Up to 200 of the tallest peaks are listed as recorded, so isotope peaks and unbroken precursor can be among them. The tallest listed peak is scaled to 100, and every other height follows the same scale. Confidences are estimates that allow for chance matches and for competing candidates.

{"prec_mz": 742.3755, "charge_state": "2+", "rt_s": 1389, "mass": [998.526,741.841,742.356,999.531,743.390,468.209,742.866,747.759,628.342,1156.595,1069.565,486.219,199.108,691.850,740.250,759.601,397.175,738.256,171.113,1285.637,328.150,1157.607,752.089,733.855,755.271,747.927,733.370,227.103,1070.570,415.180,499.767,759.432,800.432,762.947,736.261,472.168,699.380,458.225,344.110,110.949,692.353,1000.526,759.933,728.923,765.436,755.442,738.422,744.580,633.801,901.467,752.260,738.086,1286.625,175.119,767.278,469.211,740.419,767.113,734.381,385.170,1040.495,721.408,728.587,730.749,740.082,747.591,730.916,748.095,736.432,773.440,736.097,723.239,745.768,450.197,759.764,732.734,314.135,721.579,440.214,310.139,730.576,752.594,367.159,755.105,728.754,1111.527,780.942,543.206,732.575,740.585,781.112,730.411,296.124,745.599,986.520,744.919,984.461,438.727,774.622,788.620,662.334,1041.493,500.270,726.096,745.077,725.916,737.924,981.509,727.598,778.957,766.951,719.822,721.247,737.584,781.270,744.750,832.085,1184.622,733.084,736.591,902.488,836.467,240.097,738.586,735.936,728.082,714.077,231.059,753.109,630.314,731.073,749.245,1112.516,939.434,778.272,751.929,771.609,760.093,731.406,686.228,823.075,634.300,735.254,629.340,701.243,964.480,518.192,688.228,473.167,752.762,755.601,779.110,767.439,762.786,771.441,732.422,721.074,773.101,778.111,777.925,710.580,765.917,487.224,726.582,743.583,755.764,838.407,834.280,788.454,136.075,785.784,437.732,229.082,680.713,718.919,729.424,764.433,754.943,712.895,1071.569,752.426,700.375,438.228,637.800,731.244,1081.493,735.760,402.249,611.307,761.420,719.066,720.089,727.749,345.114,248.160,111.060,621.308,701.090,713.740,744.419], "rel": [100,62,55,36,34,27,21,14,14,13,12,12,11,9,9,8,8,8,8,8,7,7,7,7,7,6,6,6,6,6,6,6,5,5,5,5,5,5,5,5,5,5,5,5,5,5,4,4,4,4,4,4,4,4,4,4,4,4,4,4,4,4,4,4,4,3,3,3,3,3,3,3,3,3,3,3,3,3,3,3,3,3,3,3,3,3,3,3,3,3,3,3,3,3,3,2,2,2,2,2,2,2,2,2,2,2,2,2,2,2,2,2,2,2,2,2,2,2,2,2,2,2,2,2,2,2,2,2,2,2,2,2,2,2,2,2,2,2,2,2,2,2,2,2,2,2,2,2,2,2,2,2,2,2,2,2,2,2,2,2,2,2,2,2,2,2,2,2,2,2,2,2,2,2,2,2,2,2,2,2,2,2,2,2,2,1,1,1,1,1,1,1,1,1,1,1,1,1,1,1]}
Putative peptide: TPESAPTTAPENLR
Estimated probability: 0.99
Mods: none
Mass error: +3.4 ppm
Explained intensity: 38%
Cleavages seen: 11 of 13
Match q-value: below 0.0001
Protein: Fibronectin type III domain-containing protein 1 (Fndc1, A0A6I8MWX0)
Residues: 351-364
Organism: Mus musculus
Observed mass: 1482.736 Da
Assigned peaks:
| m/z | ion |
|---|---|
| 171.113 | a2 |
| 175.119 | y1 |
| 199.108 | b2 |
| 227.103 | internal PE |
| 296.124 | internal PES-H2O |
| 310.139 | b3-H2O |
| 314.135 | internal PES |
| 328.150 | b3 |
| 385.170 | internal PESA |
| 397.175 | b4-H2O |
| 402.249 | y3 |
| 415.180 | b4 |
| 458.225 | a5 |
| 468.209 | b5-H2O |
| 469.211 | b5-H2O isotope |
| 486.219 | b5 |
| 487.224 | b5 isotope |
| 499.767 | y9²⁺ |
| 500.270 | y9²⁺ isotope |
| 628.342 | y5 |
| 629.340 | y5 isotope |
| 691.850 | y13²⁺ |
| 692.353 | y13²⁺ isotope |
| 699.380 | y6 |
| 733.370 | precursor-H2O²⁺ |
| 733.855 | precursor-NH3²⁺ |
| 800.432 | y7 |
| 901.467 | y8 |
| 981.509 | y9-NH3 |
| 998.526 | y9 |
| 999.531 | y9 isotope |
| 1000.526 | y9 2nd isotope |
| 1069.565 | y10 |
| 1070.570 | y10 isotope |
| 1071.569 | y10 2nd isotope |
| 1156.595 | y11 |
| 1157.607 | y11 isotope |
| 1285.637 | y12 |

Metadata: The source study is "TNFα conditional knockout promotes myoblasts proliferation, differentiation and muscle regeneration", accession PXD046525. The sample originates from Mus musculus. Sample details: material: primary myoblasts; genotype: floxed control (Tnf flox); time: 2 days differentiation; extract: nuclear protein fraction. The digestion used trypsin. Spectra were recorded on Orbitrap Exploris 480 using HCD fragmentation.